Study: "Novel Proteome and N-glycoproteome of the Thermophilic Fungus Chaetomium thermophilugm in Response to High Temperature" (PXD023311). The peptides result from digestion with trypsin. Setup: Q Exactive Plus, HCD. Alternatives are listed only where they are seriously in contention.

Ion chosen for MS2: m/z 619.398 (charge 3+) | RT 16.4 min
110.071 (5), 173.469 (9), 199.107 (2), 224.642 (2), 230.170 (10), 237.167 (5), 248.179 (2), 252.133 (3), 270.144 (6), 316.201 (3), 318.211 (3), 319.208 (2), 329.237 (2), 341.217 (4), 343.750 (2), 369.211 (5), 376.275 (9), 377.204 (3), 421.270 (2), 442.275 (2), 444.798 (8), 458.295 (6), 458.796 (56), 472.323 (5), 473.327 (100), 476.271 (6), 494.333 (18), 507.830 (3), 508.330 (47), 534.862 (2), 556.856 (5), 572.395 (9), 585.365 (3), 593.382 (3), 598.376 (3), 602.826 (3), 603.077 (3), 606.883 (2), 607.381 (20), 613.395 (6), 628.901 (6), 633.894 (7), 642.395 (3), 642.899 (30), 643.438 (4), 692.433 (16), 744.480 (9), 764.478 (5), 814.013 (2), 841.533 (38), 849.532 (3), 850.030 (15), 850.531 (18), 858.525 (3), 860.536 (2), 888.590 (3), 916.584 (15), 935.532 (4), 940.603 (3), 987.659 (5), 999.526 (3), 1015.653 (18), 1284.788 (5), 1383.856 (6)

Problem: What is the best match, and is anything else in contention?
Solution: [TMT6plex]-VK[TMT6plex]TEVPTAVPK[TMT6plex]
Certainty: very strong

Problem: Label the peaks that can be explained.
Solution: 376.275 is y1; 473.327 is y2; 237.167 is y2++; 572.395 is y3; 643.438 is y4; 744.480 is y5; 841.533 is y6; 421.270 is y6++; 940.603 is y7; 764.478 is y10++; 329.237 is b1; 343.750 is b2++; 916.584 is b4; 458.796 is b4++; 1015.653 is b5; 508.330 is b5++; 556.856 is b6++; 607.381 is b7++; 1284.788 is b8; 642.899 is b8++; 1383.856 is b9; 692.433 is b9++; 598.376 is b7-H2O++; 633.894 is b8-H2O++; 888.590 is a4; 987.659 is a5; 613.395 is p-H2O+++; 199.107 is internal PT; 252.133 is internal PTA-H2O; 270.144 is internal PTA; 369.211 is internal VPTA; 230.170 is cleaved tag

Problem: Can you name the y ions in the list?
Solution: y1, y2, y3, y4, y5, y6, y7 and y10.

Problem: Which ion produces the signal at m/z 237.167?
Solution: Assignment for m/z 237.167: y2++, i.e. the last 2 residues (PK), charge 2+.

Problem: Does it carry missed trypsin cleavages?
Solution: It contains 1, located after K2.